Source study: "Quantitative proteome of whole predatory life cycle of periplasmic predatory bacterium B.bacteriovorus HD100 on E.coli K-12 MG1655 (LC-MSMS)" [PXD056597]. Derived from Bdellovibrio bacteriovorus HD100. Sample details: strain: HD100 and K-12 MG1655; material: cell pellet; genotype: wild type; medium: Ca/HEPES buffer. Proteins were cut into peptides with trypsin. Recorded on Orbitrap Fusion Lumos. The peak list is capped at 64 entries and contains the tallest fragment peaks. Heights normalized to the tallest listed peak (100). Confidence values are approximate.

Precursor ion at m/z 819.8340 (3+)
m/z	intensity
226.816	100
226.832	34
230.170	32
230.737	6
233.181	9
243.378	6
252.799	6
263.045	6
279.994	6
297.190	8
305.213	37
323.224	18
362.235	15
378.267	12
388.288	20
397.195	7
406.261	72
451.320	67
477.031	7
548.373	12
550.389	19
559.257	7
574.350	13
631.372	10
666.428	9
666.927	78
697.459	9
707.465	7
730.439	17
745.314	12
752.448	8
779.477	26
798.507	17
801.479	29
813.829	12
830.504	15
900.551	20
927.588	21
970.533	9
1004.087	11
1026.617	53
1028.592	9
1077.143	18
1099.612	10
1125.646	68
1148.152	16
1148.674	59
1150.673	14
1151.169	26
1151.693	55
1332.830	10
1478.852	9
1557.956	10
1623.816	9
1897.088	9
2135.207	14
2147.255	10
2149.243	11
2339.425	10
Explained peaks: 451.320 is y1 +K(+304.21); 550.389 is y2 +V; 697.459 is y3 +F; 798.507 is y4 +T; 1028.592 is y6 +TE; 1125.646 is y7 +P; 1557.956 is y8 +K(+304.21); 779.477 is y8²⁺; 1026.617 is y14²⁺; 406.261 is b1 +(+304.21)-T; 574.350 is b3 +PA; 631.372 is b4 +G; 730.439 is b5 +V; 801.479 is b6 +A; 900.551 is b7 +V; 1332.830 is b8 +K(+304.21); 666.927 is b8²⁺; 830.504 is b11²⁺ +PTE; 1004.087 is b14²⁺ +TFV; 378.267 is a1; 813.829 is prec-H2O³⁺; 305.213 is cleaved tag
Best candidate: (+304.21)-TPAGVAVK(+304.21)PTETFVK(+304.21)
Conf.: 0.99
Mods: a TMTpro tag on the N-terminus, a TMTpro tag on K8 and a TMTpro tag on K15
Chemical formula: C95[13C]21H192N20[15N]6O30
Intensity explained: 49%
Cleavages seen: 12 of 14
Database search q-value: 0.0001
Organism: Bdellovibrio bacteriovorus
Measured neutral mass: 2456.480 Da
Order taken from the database: P2-A3, T10-E11